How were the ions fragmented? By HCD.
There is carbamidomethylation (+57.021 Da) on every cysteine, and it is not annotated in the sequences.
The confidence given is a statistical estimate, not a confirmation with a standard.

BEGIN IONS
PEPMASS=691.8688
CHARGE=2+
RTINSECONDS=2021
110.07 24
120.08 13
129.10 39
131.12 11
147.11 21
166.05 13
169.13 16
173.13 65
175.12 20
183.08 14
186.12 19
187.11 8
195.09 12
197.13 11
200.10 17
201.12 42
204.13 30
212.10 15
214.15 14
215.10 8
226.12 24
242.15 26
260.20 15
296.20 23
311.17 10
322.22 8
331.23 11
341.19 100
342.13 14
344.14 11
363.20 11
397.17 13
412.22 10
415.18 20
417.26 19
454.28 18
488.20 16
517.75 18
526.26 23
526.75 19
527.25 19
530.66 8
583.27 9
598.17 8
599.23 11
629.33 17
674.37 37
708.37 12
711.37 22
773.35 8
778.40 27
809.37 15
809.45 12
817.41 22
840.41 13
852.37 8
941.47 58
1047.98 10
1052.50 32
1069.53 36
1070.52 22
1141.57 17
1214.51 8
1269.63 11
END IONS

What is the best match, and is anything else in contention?
ISIQTEEQIHGK
Reliability: near certain, 99%

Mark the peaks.
110.07 immonium H
129.10 y1-H2O
147.11 y1
173.13 a2
186.12 y2-H2O
187.11 y2-NH3
195.09 internal HG
201.12 b2
204.13 y2
214.15 internal IQ-CO
242.15 internal IQ
296.20 b3-H2O
341.19 y3
454.28 y4
488.20 internal QTEE
526.26 y9-H2O(2+)
526.75 y9-NH3(2+)
527.25 y9-NH3(2+) 13C
711.37 y6
840.41 y7
941.47 y8
1052.50 y9-NH3
1069.53 y9
1269.63 y11

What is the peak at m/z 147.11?
Ion: y1. m/z: 147.11. Corresponds to the last residue (K), charge 1+.

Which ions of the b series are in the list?
b2.